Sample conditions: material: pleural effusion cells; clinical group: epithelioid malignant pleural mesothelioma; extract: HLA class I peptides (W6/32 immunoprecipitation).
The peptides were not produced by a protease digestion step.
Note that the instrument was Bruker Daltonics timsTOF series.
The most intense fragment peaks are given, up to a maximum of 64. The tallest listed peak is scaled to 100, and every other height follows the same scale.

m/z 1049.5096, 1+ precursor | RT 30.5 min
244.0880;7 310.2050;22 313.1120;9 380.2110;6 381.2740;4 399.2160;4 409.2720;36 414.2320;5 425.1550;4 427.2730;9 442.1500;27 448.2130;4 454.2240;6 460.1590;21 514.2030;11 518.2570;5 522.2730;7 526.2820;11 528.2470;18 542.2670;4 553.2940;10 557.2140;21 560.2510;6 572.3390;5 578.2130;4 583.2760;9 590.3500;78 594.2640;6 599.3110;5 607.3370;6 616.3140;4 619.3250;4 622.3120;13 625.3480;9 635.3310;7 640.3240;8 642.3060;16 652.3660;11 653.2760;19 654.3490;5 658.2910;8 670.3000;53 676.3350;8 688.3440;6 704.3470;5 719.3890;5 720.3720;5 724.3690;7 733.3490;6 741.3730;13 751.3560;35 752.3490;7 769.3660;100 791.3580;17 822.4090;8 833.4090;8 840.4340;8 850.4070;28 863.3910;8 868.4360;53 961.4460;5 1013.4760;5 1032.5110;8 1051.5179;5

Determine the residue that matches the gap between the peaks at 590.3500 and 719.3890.
With a residue mass of 129.0426, glutamate (E) matches the gap of 129.0390.

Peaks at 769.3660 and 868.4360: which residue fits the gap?
Observed 99.0700, residue mass 99.0684, matched to valine (V).

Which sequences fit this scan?
  NESEPIVVY [confident, 99%]

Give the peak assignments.
244.09 (b2); 310.21 (internal PIV); 380.21 (y3); 409.27 (internal PIVV); 442.15 (b4-H2O); 460.16 (b4); 557.21 (b5); 590.35 (y5); 642.31 (a6); 653.28 (b6-NH3); 670.30 (b6); 719.39 (y6); 741.37 (a7); 751.36 (b7-H2O); 752.35 (b7-NH3); 769.37 (b7); 840.43 (a8); 850.41 (b8-H2O); 868.44 (b8)

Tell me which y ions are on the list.
y3, y5 and y6.

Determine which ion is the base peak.
The signal at m/z 769.3660 corresponds to b7, namely the first 7 residues (NESEPIV), charge 1+.

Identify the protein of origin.
Endothelin-converting enzyme 1 (ECE1, P42892), residues 362 to 370.